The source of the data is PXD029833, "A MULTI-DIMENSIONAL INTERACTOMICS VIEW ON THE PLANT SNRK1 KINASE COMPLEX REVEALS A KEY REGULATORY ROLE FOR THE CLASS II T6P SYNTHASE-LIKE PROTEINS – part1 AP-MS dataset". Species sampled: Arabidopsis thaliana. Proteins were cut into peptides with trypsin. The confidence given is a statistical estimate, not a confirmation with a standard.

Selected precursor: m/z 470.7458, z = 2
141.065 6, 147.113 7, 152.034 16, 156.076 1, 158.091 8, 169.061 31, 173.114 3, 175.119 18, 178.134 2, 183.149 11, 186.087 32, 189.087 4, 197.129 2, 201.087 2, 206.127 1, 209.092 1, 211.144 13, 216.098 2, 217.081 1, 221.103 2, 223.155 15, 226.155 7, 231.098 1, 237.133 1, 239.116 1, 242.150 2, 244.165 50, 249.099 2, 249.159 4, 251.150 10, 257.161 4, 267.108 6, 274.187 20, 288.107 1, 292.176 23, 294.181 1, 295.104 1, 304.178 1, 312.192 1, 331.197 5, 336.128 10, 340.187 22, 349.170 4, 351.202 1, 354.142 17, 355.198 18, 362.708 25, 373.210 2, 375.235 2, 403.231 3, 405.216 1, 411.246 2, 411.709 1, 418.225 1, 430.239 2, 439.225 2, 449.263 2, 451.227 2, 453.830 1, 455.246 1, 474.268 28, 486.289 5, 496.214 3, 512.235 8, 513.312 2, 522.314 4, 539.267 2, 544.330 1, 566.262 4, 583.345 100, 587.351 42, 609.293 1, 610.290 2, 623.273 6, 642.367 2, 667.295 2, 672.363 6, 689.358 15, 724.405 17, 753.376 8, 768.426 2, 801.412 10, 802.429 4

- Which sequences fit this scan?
  SEHLAEVR - firm

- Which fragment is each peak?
  * 158.091 = y1-17
* 175.119 = y1
* 189.087 = a2
* 217.081 = b2
* 257.161 = y2-17
* 274.187 = y2
* 294.181 = y5(2+)
* 336.128 = b3-18
* 354.142 = b3
* 362.708 = y6(2+)
* 403.231 = y3
* 418.225 = y7-18(2+)
* 451.227 = int. EHLA
* 474.268 = y4
* 587.351 = y5
* 667.295 = b6
* 724.405 = y6

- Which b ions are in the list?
  b2, b3 and b6.

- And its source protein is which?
  Protein RNA-directed DNA methylation 3 (RDM3, F4JW79), residues 651 to 658; number of other genes with the same peptide: 5.

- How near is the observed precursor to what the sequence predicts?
  The error is -0.4 ppm, given a calculated m/z of 470.7460.

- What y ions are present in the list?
  y1, y2, y3, y4, y5 and y6.